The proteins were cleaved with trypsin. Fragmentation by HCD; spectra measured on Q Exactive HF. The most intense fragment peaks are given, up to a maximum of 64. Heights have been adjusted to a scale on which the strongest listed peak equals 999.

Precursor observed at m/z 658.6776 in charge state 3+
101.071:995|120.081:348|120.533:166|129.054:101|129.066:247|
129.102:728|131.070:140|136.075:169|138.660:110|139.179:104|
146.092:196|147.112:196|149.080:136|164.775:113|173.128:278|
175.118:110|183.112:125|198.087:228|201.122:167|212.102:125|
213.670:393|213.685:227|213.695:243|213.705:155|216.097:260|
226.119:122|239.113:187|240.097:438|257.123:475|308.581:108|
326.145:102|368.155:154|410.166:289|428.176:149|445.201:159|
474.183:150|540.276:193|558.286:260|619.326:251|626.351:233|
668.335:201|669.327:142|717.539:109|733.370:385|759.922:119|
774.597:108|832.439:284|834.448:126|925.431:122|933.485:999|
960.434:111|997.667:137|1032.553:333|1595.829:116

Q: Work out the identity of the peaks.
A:
147.112 → y1
619.326 → y5
733.370 → y6
832.439 → y7
933.485 → y8
1032.553 → y9
216.097 → b2
445.201 → b4
558.286 → b5
129.102 → y1-H2O
198.087 → b2-H2O
326.145 → b3-H2O
428.176 → b4-NH3
540.276 → b5-H2O
668.335 → b6-H2O
925.431 → b8-NH3
101.071 → a1
173.128 → internal VT-CO
183.112 → internal VT-H2O
201.122 → internal VT
257.123 → internal QQ
474.183 → internal NTEE

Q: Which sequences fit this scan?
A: QSQTLQQQVTVNTEELK
Match confidence: confident
Other contenders: nothing close

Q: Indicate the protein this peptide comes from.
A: Keratin, type I cytoskeletal 20 (Krt20, Q9D312), residues 271 to 287.

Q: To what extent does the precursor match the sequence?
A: The calculated value is m/z 658.6761, and the resulting error is +2.2 ppm.

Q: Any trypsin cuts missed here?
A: None.